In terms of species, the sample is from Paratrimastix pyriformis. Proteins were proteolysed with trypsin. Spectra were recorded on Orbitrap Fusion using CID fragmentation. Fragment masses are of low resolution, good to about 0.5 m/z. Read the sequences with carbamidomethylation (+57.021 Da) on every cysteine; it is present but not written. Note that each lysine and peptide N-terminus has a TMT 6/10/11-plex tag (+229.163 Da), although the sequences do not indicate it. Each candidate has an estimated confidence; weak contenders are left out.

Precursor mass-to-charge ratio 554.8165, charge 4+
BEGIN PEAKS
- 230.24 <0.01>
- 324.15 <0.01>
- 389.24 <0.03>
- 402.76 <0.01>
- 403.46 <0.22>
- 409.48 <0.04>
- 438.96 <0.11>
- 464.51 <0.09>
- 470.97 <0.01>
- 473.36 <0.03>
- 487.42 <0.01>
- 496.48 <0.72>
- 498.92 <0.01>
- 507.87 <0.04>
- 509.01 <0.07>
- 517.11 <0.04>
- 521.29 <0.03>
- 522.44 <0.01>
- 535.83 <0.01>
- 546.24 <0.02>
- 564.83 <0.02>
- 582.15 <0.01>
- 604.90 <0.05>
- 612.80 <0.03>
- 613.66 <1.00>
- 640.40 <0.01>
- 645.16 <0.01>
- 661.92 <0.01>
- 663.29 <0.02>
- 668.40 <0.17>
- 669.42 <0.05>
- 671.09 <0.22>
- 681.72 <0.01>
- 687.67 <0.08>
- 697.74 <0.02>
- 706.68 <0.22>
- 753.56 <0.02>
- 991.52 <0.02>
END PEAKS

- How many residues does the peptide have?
  14 residues.

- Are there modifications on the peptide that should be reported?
  The answer is no.

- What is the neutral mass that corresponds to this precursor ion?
  2215.237 Da, the result of (m/z minus 1.00728) times 4.

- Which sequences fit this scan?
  {"AGYFHADPNSPKPK": "99%"}

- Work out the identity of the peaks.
  613.66 → y7++
496.48 → b7++
706.68 → y9++
671.09 → y8++
403.46 → b5++
668.40 → b4
438.96 → b6++
464.51 → y4++
669.42 → b4 isotope
517.11 → y10+++
507.87 → y5++
409.48 → y7+++
473.36 → y2
521.29 → b3
564.83 → y6++
991.52 → b7

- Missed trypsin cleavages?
  It has none.

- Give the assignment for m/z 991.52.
  The signal at m/z 991.52 corresponds to b7, namely the first 7 residues (AGYFHAD), charge 1+.